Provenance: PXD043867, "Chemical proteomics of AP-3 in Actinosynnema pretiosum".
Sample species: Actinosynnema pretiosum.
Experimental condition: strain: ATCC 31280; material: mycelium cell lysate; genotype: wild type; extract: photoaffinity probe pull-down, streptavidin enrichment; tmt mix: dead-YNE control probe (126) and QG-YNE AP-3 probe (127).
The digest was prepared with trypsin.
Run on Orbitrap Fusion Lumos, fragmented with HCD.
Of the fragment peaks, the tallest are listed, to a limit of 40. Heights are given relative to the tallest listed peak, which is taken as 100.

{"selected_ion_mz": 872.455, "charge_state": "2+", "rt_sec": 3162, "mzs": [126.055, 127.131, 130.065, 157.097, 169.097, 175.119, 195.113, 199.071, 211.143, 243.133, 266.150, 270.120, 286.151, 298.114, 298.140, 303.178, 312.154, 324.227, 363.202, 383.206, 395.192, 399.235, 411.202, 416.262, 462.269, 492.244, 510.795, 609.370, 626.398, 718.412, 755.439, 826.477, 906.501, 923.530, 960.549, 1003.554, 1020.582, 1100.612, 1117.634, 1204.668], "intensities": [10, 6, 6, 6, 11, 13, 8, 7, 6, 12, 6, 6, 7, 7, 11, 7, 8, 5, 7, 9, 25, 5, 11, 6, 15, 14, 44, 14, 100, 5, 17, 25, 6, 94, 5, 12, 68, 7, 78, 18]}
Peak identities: 626.40 = y5, 923.53 = y8, 1117.63 = y10, 1020.58 = y9, 510.80 = y9^2+, 826.48 = y7, 395.19 = internal PPAE, 1204.67 = y11, 755.44 = y6, 462.27 = y8^2+, 609.37 = y5-NH3, 492.24 = internal PPPAE, 175.12 = y1, 243.13 = internal IE, 1003.55 = y9-NH3, 411.20 = b3, 298.14 = internal PAE, 169.10 = internal PA, 383.21 = a3, 195.11 = internal PP, 303.18 = y2, 286.15 = y2-NH3, 1100.61 = y10-NH3, 363.20 = internal PPPA, 416.26 = y3, 211.14 = internal PL, 266.15 = internal PPA, 270.12 = a2, 906.50 = y8-NH3, 399.24 = y3-NH3, 324.23 = internal PLL
Call: (-17.03)-QWIESPPPAEPLLQR
How sure: 99%
Mods: cyclisation to pyroglutamate on the N-terminus; Chemical formula: C81H122N20O23; Monoisotopic mass: 1742.8992 Da; Intensity explained: 92%; Neutral mass: 1742.895 Da